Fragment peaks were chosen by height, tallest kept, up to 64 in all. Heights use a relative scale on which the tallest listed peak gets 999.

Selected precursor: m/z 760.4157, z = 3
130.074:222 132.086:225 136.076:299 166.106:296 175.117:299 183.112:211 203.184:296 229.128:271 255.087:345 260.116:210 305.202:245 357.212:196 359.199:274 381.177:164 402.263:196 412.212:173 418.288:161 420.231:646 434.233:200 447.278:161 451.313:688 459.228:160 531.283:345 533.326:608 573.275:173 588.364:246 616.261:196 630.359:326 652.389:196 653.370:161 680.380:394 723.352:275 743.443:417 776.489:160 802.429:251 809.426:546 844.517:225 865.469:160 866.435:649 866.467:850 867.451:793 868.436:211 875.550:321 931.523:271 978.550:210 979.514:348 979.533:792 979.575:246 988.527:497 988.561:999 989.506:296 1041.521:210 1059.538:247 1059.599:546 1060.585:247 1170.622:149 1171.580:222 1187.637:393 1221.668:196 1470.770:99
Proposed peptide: [iTRAQ8plex]-DLFEGILQAGSTIVENLR, firm
Formula: C94[13C]7H167N26[15N]O32
Monoisotopic mass: 2278.2476 Da
Intensity explained: 35%
Bond coverage: 13 of 17
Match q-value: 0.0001
Annotated peaks:
866.467: b5
979.533: b6
533.326: b2
809.426: b4
1059.599: y10
988.527: y9
743.443: y6
680.380: b3
1187.637: y11
531.283: y4
630.359: y5
175.117: y1
931.523: y8
652.389: a3
865.469: y16-NH3(2+)
1170.622: y11-NH3

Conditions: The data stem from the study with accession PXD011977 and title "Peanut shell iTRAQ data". Species of origin: Arachis hypogaea. Sample details: run type: fraction series; material: shell; extract: high-pH reversed-phase peptide fraction; itraq channels: mixed treatment conditions. Digest: trypsin. Tandem mass spectra were obtained on TripleTOF 5600.